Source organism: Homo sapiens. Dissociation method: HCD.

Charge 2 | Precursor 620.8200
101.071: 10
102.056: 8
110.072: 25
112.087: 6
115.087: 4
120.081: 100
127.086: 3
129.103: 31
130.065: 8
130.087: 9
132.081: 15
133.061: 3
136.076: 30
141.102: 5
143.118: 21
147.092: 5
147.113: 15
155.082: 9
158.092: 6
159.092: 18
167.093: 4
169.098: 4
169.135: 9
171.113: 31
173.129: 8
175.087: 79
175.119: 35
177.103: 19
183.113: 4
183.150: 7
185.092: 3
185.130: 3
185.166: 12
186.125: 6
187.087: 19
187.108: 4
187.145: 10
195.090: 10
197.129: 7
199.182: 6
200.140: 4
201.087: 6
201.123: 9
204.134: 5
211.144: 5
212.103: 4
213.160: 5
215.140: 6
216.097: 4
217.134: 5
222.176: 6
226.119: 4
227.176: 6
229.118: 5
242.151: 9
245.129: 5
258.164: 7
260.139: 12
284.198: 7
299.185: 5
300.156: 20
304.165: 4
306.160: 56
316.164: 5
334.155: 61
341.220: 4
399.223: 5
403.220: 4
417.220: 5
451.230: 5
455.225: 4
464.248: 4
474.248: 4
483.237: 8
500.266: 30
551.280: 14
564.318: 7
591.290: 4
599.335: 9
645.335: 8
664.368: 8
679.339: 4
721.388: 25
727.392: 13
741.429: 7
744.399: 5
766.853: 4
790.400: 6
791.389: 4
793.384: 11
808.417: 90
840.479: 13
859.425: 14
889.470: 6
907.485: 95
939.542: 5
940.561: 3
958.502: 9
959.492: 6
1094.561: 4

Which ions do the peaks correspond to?
175.12: y1; 464.25: y4; 551.28: y5; 664.37: y6; 721.39: y7; 808.42: y8; 907.49: y9; 334.16: b2; 158.09: y1-NH3; 790.40: y8-H2O; 791.39: y8-NH3; 889.47: y9-H2O; 306.16: a2; 112.09: imm. R-NH3; 120.08: imm. F; 159.09: imm. W

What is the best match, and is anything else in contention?
FWVSGLSSTTR (0.99)

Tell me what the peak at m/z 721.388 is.
The peak at m/z 721.388 is y7: the last 7 residues (GLSSTTR), charge 1+.

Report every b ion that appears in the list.
b2.

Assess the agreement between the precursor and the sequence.
Calculated m/z 620.8197 implies an error of +0.5 ppm.